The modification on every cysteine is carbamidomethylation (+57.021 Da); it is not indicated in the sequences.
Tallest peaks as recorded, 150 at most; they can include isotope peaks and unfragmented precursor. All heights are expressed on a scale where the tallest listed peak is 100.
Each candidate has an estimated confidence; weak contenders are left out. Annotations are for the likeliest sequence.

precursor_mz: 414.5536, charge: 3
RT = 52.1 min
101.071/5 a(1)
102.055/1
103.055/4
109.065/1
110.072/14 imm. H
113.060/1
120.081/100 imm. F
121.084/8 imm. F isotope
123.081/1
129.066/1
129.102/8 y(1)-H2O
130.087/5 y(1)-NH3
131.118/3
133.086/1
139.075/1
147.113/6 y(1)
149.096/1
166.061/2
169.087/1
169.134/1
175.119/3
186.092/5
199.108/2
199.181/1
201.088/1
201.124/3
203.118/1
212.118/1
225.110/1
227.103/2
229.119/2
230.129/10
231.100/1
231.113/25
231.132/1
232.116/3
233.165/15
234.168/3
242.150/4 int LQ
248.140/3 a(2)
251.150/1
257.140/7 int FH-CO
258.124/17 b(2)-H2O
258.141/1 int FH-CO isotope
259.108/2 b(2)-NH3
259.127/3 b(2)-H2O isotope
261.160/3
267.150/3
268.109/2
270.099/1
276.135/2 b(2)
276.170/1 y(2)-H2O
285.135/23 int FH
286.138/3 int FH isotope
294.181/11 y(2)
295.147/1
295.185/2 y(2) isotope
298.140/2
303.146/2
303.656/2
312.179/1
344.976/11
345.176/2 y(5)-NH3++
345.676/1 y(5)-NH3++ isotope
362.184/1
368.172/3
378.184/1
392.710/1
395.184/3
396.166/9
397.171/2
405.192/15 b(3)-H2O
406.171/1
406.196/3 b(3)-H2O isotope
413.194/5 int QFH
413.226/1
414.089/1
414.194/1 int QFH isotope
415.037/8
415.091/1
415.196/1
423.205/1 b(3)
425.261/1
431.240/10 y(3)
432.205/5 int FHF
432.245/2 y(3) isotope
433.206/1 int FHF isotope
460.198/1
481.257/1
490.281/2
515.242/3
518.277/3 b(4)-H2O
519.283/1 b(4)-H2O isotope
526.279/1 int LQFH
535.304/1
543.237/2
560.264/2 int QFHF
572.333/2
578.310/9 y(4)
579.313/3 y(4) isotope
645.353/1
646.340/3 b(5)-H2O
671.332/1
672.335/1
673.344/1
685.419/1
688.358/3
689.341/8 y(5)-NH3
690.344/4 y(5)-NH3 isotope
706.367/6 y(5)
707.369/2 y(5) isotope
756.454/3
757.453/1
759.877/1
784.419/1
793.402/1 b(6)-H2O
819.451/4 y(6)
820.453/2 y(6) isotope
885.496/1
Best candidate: QFFLQFHFK
Estimated confidence: firm, 99%
PTMs: none | Chemical formula: C64H84N14O12 | Share of listed intensity explained: 64% | Bonds covered: 7 of 8 | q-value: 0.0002 | Measured neutral mass: 1240.639 Da | Order taken from the database: Q1-F2
Likely co-fragmented peptide: FLPEALFLHR, 3+, precursor 414.90. Ions: 175.119 y(1), 261.160 b(2), 312.179 y(2), 425.261 y(3), 572.333 y(4), 685.419 y(5), 756.454 y(6), 885.496 y(7)

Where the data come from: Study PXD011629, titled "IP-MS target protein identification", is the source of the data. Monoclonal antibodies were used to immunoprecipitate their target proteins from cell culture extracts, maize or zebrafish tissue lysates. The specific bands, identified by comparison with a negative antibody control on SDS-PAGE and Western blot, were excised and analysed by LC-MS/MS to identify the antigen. Recorded for this sample: material: SDS-PAGE gel band of immunoprecipitate; treatment: immunoprecipitation with monoclonal antibody; extract: antibody pull-down, in-gel digest. The sample was digested using trypsin. Dissociation method: HCD.